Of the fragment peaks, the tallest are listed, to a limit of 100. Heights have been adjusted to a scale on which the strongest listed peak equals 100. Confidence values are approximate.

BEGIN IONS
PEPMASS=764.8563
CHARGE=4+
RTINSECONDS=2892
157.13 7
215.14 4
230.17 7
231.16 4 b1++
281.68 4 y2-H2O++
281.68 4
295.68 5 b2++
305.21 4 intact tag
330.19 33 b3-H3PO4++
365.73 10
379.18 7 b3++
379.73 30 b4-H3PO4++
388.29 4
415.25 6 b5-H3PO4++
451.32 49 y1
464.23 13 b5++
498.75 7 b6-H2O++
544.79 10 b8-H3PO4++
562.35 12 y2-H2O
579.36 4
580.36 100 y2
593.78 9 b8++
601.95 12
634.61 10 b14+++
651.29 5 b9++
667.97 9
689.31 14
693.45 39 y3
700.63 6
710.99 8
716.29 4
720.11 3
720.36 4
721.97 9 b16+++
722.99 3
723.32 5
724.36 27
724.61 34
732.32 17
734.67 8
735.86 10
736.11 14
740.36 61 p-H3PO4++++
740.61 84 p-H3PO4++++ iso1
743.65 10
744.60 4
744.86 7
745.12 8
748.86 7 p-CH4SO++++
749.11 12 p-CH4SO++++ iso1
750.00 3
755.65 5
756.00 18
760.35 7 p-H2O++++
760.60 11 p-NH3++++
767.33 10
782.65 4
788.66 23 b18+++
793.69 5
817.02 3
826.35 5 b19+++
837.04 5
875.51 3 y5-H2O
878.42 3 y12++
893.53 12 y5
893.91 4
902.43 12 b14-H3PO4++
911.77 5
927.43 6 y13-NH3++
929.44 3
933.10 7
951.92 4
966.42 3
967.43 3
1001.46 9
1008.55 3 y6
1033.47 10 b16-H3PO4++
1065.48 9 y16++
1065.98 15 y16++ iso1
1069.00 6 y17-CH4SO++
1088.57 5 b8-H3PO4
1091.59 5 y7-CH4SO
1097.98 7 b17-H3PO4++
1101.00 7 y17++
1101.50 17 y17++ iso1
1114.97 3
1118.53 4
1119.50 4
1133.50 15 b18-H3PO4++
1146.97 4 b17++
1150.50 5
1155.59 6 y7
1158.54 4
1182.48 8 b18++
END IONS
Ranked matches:
1. [+304.2071]-RES[+79.9663]VASGDDRAEEDM[+15.9949]DEAIEK[+304.2071] (confidence 0.99)
Molecular formula: C108[13C]14H201N30[15N]4O52PS | Precursor error: +0.7 ppm | Intensity explained: 67% | Bonds covered: 14 of 20 | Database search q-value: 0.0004

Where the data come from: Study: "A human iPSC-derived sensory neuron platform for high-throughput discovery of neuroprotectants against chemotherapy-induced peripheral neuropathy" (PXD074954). The sample is from Homo sapiens. Recorded for this sample: run type: fraction series; extract: Fe-NTA phosphopeptide enrichment; fraction: 17. Proteins were subjected to digestion with trypsin. Which instrument and fragmentation? Orbitrap Ascend and HCD.